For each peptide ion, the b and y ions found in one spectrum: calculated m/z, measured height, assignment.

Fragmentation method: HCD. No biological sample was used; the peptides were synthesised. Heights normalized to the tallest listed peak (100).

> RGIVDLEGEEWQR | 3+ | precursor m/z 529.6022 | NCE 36
175.119 14 y1
303.178 9 y2
327.214 7 b3
426.282 9 b4
489.257 22 y3
541.309 100 b5
618.299 22 y4
654.393 26 b6
747.342 6 y5
783.436 8 b7
804.363 31 y6
840.457 5 b8
933.406 6 y7
969.500 2 b9
1098.543 1 b10

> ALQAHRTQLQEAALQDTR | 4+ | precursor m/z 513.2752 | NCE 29
175.119 6 y1
185.128 4 b2
260.130 4 y4++
276.167 46 y2
313.187 4 b3
316.672 10 y5++
339.196 4 b6++
383.216 4 b10+++
391.194 36 y3
426.230 6 b11+++
449.909 2 b12+++
453.749 4 b8++
510.291 10 b9++
519.252 79 y4
574.320 29 b10++
632.336 29 y5
638.841 85 b11++
674.360 100 b12++
687.355 3 y12++
703.373 19 y6
709.879 99 b13++
766.421 6 b14++
774.410 2 y7
906.490 2 b8
1019.574 4 b9

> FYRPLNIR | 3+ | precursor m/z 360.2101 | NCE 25
175.119 3 y1
234.124 1 b3++
288.203 2 y2
306.695 1 y5++
384.746 24 y6++
402.246 5 y3
466.277 100 y7++
467.240 2 b3
612.383 6 y5

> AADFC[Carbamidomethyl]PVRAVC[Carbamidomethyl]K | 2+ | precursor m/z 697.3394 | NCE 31
143.081 18 b2
147.113 14 y1
258.108 59 b3
307.143 54 y2
405.177 16 b4
415.239 7 y7++
459.219 4 b8++
477.249 6 y4
494.737 5 b9++
495.255 20 y8++
565.208 8 b5
568.789 31 y9++
626.302 20 y10++
633.350 13 y5
661.821 9 y11++
732.419 4 y6
829.471 100 y7
917.430 6 b8
988.467 9 b9
989.502 37 y8
1087.535 24 b10
1136.570 8 y9
1247.566 5 b11
1251.597 7 y10

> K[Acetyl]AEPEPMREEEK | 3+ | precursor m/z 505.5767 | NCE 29
147.113 15 y1
242.150 36 b2
276.155 11 y2
371.193 28 b3
459.721 34 y7++
468.245 6 b4
524.242 3 y8++
572.769 100 y9++
597.288 4 b5
620.287 5 b10++
637.290 34 y10++
672.809 39 y11++
690.342 1 y5
821.382 1 y6
918.435 26 y7
1047.478 1 y8
1144.530 6 y9

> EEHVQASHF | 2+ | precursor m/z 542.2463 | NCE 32
166.086 9 y1
259.092 5 b2
303.145 49 y2
390.177 20 y3
391.177 4 b7++
396.151 60 b3
413.204 100 y7++
459.707 35 b8++
461.214 20 y4
477.725 8 y8++
495.220 17 b4
589.273 40 y5
623.278 14 b5
688.341 55 y6
694.315 14 b6
781.348 27 b7
825.400 21 y7
918.406 5 b8

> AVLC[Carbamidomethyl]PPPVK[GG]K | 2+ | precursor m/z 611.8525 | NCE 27
147.113 2 y1
171.113 10 b2
284.197 15 b3
341.716 4 y5++
389.251 3 y2
390.242 20 y6++
444.228 10 b4
470.258 14 y7++
526.800 1 y8++
585.372 5 y4
682.425 16 y5
779.477 100 y6
939.508 9 y7
1052.592 3 y8

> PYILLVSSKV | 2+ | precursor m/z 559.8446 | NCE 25
118.086 5 y1
246.181 9 y2
261.123 100 b2
333.213 9 y3
374.207 55 b3
420.245 30 y4
487.292 25 b4
501.305 6 b9++
519.314 27 y5
600.376 20 b5
632.398 24 y6
699.444 18 b6
745.482 31 y7
786.476 3 b7
858.566 38 y8
873.508 1 b8
1001.603 2 b9
1021.629 12 y9

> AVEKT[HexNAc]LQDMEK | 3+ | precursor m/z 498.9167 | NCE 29
147.113 61 y1
171.113 100 b2
276.155 34 y2
300.155 22 b3
407.196 63 y3
428.250 17 b4
522.223 31 y4
650.281 30 y5
763.365 65 y6

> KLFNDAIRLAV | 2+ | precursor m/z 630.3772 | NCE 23
118.086 4 y1
189.123 3 y2
242.186 19 b2
389.255 10 b3
458.309 16 y4
479.777 16 b8++
509.788 4 y9++
536.319 24 b9++
566.330 4 y10++
571.393 7 y5
571.838 100 b10++
618.325 19 b5
642.430 35 y6
689.362 4 b6
757.457 16 y7
802.446 12 b7
871.500 27 y8
1018.568 90 y9
1131.652 65 y10

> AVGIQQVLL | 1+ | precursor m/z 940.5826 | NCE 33
171.113 31 b2
228.134 87 b3
245.186 15 y2
341.218 74 b4
469.277 71 b5
472.313 12 y4
597.336 100 b6
696.404 68 b7
809.488 14 b8

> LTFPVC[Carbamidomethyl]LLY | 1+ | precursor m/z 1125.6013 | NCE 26
215.139 2 b2
295.165 6 y2
362.207 4 b3
459.260 8 b4
558.329 10 b5
568.280 20 y4
718.359 28 b6
764.401 100 y6
831.443 52 b7
911.470 44 y7
944.527 35 b8

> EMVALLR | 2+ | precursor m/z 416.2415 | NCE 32
175.119 24 y1
261.090 10 b2
286.200 1 y5++
288.203 24 y2
360.159 1 b3
401.287 39 y3
472.324 100 y4
571.393 65 y5
702.433 4 y6

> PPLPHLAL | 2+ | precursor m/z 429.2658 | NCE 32
132.102 36 y1
195.113 4 b2
203.139 32 y2
271.658 91 b5++
308.197 18 b3
316.223 3 y3
328.200 31 b6++
363.719 14 b7++
380.739 6 y7++
405.250 21 b4
453.282 5 y4
542.309 100 b5
550.335 35 y5
655.393 7 b6
663.419 5 y6
726.430 5 b7
760.472 12 y7